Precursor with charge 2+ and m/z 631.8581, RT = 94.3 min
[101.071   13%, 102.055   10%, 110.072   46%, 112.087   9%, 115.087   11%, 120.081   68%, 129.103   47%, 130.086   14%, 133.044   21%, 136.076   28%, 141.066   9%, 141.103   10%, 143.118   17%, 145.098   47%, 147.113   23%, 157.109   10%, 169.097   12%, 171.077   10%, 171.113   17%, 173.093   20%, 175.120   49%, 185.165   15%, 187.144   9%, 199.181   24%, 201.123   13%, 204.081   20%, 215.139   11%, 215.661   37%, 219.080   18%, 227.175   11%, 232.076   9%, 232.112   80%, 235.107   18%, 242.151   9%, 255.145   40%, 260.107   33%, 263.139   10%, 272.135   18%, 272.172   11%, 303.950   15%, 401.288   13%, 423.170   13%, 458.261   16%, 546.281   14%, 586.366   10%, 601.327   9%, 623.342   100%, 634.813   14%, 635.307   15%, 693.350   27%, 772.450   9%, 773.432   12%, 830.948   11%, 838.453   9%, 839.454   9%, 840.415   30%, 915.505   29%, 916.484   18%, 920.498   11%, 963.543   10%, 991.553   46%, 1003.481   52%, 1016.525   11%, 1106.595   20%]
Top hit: RDFLQLFAPR (confident)
Chemical formula: C59H91N17O14
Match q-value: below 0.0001
From protein: Transforming growth factor beta-1-induced transcript 1 protein (Tgfb1i1, Q62219)
Neutral mass: 1261.702 Da
Order taken from the database: F3-L6
Marked peaks: 623.342 [prec-NH3 2+] | 120.081 [Imm-F] | 175.120 [y1] | 255.145 [y2-NH3] | 1106.595 [y9] | 272.135 [b2] | 101.071 [Imm-Q] | 773.432 [b6] | 920.498 [b7] | 272.172 [y2] | 157.109 [y1-H2O] | 112.087 [Imm-R-NH3]
Apparently also in the isolation window: C(+57.02)VYFFWQGR (2+), giving 260.107 [b2] | 423.170 [b3] | 546.281 [y4] | 693.350 [y5] | 840.415 [y6] | 1003.481 [y7]

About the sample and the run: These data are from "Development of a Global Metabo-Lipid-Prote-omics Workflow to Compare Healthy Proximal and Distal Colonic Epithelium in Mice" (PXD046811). Organism of origin: Mus musculus. Sample conditions: genotype: wild type; health: healthy. Digestion protease: trypsin. Acquisition details: instrument Q Exactive HF-X, fragmentation HCD.